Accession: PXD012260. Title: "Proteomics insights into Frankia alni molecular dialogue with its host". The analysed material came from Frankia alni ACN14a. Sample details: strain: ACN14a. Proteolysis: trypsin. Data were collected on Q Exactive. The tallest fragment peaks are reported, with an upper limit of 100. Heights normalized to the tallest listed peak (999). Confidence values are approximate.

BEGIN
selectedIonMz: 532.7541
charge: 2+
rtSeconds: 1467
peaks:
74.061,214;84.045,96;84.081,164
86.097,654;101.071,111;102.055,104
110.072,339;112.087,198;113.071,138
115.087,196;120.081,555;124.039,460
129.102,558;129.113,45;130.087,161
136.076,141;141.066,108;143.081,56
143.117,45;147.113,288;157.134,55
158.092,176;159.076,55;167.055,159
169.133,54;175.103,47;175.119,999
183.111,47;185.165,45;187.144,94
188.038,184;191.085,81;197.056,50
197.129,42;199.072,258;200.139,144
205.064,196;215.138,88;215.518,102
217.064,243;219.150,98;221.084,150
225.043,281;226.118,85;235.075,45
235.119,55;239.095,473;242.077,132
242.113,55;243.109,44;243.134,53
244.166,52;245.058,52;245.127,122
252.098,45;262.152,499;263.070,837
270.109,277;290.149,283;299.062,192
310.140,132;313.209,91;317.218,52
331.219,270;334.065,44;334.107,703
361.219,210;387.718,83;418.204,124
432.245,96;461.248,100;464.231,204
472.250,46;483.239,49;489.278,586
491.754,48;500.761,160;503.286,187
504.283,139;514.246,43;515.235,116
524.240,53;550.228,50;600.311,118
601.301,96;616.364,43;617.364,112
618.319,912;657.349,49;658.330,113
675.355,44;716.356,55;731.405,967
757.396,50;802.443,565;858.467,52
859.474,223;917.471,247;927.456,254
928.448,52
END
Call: M[Oxidation]DALEQVSR
ID confidence: secure, 99%
Modified residues: oxidation on M1
Formula: C42H73N13O17S
Theoretical neutral mass: 1063.4968 Da
Error: -3.0 ppm
Source protein: Beta-lactamase-related domain-containing protein (FRAAL1170, Q0RRI7)
Residues: 1-9
Residues whose order the peaks leave open: none
Ions assigned: y1 at 175.119 | y6 at 731.405 | y5 at 618.319 | b2 at 263.070 | b3 at 334.107 | imm(L/I) at 86.097 | y4 at 489.278 | y7 at 802.443 | y2 at 262.152 | b3-CH4SO at 270.109 | b2-CH4SO at 199.072 | y8 at 917.471 | y3 at 361.219 | imm(R-NH3) at 112.087 | y1-NH3 at 158.092 | y2-NH3 at 245.127 | y5-H2O at 600.311 | imm(Q) at 101.071 | imm(E) at 102.055 | imm(E-H2O) at 84.045 | LE-CO internal at 215.138 | LE internal at 243.134 | precursor-NH3++ at 524.240 | b2-H2O at 245.058 | y4-NH3 at 472.250 | a2 at 235.075 | imm(R) at 129.113
Apparently also in the isolation window: GM[Oxidation]NQLADAVK, charge 2, m/z 531.77; its peaks: y1 at 147.113 | b2 at 205.064 | y3 at 317.218 | y4 at 432.245 | y5 at 503.286 | y6 at 616.364 | y8 at 858.467